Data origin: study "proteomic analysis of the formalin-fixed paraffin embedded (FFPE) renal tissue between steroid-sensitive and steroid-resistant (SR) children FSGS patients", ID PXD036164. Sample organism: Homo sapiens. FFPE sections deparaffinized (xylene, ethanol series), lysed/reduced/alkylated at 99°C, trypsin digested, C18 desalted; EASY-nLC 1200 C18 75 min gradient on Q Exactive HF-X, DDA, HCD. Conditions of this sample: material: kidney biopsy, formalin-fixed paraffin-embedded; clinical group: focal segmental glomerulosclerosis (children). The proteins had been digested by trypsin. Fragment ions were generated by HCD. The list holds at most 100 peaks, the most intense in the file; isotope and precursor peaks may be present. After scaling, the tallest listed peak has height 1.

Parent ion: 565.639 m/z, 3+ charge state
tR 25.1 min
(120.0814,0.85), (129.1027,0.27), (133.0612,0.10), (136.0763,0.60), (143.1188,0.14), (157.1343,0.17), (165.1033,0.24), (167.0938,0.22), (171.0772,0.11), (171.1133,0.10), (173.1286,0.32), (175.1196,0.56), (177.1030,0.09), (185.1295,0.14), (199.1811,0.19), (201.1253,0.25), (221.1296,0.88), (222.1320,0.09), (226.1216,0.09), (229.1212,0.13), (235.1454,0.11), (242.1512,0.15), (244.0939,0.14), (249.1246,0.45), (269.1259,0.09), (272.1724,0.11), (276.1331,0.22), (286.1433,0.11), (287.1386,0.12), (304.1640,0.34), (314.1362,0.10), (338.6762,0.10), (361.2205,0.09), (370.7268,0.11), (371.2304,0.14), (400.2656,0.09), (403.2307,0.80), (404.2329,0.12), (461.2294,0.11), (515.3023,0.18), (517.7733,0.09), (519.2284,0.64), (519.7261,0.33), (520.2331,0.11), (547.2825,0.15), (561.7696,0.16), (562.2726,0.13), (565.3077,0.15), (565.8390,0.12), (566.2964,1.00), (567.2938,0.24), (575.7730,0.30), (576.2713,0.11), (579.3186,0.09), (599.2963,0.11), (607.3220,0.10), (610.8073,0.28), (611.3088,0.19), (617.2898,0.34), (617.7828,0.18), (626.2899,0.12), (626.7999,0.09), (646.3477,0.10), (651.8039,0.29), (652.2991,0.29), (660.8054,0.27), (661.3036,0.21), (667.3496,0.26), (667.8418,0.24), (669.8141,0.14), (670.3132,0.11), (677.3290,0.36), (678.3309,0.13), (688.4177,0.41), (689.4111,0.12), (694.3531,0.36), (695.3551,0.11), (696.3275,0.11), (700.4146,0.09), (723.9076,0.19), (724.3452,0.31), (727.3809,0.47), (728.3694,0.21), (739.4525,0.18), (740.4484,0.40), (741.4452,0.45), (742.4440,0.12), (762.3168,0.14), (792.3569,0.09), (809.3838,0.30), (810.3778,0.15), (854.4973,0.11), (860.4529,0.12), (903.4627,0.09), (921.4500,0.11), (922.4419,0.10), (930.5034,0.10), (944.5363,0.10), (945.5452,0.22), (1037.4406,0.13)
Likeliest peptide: TFIIGELH(cam)PDDRPK
Match confidence: moderate, 75%
Could also be: none of these (very low, 25%)
Labelled peaks: 120.0814: Imm-F, 129.1027: y1-H2O, 221.1296: a2, 222.1320: a2 iso1, 249.1246: b2, 400.2656: y3, 461.2294: y7++, 515.3023: y4, 517.7733: y8++, 610.8073: y10++, 611.3088: y10++ iso1, 667.3496: y11++, 727.3809: y6, 903.4627: y7-H2O, 921.4500: y7